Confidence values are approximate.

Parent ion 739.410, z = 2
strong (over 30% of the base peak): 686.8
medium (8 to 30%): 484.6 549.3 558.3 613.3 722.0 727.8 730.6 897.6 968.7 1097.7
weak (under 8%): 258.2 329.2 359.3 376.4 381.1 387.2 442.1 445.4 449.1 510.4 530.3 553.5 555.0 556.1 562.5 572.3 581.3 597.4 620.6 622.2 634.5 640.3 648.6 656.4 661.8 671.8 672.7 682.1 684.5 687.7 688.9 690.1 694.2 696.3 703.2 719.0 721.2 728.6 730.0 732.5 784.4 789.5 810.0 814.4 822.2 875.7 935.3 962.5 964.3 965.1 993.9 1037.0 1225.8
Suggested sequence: [TMT6plex]-ELALQIAEQFS
Confidence: 99%
Could also be: nothing close
Modifications: a TMT 6/10/11-plex tag on the N-terminus
Intensity explained: 21%
Bond coverage: 6 of 10
Protein match: ATP-dependent rRNA helicase RRP3 (PAPYR_2533, A0ABQ8URX5)
Protein's organism: Paratrimastix pyriformis
Precursor neutral mass: 1476.805 Da
Cleavage: one end was not made by the enzyme
Marked peaks:
y3: 381.1
y4: 510.4
y5: 581.3
b1: 359.3
b4: 656.4
b6: 897.6
b7: 968.7
b8: 1097.7
b9: 1225.8
precursor-18^2: 730.6

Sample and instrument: The material is from Paratrimastix pyriformis. Sample details: material: cells; tmt channels: differential centrifugation subcellular fractions (LOPIT). The proteins underwent trypsin digestion. Precursors were fragmented using CID; instrument: Orbitrap Fusion. Fragment m/z values are accurate only to about 0.5.